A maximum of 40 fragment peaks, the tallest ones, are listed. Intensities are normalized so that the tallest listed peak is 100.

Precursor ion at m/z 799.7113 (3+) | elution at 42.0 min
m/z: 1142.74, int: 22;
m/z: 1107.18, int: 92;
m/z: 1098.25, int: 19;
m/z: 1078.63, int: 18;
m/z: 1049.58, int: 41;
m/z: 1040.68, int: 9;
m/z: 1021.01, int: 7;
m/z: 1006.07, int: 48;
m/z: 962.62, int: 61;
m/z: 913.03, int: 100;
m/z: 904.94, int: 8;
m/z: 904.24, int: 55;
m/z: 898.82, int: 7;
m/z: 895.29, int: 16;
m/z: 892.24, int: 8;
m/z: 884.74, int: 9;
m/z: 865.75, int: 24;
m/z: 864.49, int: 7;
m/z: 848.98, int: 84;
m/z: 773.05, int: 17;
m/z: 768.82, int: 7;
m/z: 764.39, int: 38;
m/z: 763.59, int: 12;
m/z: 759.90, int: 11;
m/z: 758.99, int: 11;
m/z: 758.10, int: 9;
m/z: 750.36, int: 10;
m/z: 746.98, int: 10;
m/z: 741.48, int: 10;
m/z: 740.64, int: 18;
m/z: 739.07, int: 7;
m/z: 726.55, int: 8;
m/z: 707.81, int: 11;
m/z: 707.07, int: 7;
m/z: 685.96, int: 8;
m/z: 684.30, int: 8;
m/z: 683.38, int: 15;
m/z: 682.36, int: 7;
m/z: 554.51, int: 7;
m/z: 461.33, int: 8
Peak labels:
ion	m/z
y7	864.49
y14^2	848.98
y15^2	913.03
y16^2	962.62
y17^2	1006.07
y18^2	1049.58
y19^2	1107.18
y20^2	1142.74
y18-H2O^2	1040.68
y11^2 or b7-H2O	683.38
Match: IADSSVQTDDE[Carbamidomethyl]EGEGRYLVTR, probability 35%; IADSSVQTDDEE[Carbamidomethyl]GEGRYLVTR, probability 30%
Too few site-determining ions to place the modification firmly.
Observed mass: 2396.112 Da

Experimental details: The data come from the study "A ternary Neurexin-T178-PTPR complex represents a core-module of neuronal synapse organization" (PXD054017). Species in the dataset: Mus musculus and Rattus norvegicus. Sample conditions: material: brain membrane fraction; treatment: affinity purification with anti-RTN4R; method: Orbitrap Elite, CID top10. Digestion: trypsin. Expect fragment mass errors of up to 0.5 m/z.